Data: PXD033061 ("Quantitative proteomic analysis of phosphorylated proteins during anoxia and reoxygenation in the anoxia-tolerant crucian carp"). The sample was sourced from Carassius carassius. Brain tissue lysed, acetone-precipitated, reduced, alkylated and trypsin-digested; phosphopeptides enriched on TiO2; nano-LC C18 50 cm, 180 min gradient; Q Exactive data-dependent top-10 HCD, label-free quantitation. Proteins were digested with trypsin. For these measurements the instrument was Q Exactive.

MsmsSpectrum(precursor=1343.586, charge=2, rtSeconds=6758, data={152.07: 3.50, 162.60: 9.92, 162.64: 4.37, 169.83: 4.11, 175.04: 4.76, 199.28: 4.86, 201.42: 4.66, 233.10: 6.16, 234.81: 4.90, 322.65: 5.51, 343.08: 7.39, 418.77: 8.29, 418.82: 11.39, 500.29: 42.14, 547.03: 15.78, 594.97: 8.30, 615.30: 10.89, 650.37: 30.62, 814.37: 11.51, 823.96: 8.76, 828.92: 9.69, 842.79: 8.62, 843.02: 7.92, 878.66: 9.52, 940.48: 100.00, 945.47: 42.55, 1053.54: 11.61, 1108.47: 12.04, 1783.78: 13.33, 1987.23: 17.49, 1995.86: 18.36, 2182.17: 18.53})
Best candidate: NEGC[Carbamidomethyl]TQPQDEDIMDIPLDDPAANK
Chance of being right: 60%
Fragment ions:
| m/z | ion |
|---|---|
| 940.48 | y(9) |
| 500.29 | y(5) |
| 1053.54 | y(10) |
| 615.30 | y(6) |